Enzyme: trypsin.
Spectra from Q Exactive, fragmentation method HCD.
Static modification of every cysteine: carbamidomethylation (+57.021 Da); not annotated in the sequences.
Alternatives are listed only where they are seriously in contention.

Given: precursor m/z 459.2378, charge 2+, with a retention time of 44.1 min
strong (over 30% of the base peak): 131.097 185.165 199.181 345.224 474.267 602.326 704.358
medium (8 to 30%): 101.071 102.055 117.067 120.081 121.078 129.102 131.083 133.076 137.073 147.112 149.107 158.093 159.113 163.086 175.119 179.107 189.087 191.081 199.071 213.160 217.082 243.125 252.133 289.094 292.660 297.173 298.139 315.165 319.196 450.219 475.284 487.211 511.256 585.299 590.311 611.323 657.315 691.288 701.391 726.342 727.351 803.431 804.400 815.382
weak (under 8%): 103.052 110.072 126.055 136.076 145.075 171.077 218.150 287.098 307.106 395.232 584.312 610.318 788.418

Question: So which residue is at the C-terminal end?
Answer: R, that is, arginine.

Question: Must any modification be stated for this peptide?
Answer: The answer is no.

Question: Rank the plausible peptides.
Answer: ESVQEGIR
Match confidence: firm, 99%

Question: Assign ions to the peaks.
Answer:
| m/z | ion |
|---|---|
| 101.07 | immonium Q |
| 102.06 | a1 |
| 158.09 | y1-NH3 |
| 175.12 | y1 |
| 189.09 | a2 |
| 199.07 | b2-H2O |
| 217.08 | b2 |
| 292.66 | y5-H2O 2+ |
| 298.14 | b3-H2O |
| 315.17 | internal SVQ |
| 345.22 | y3 |
| 474.27 | y4 |
| 584.31 | y5-H2O |
| 585.30 | y5-NH3 |
| 602.33 | y5 |
| 701.39 | y6 |
| 788.42 | y7 |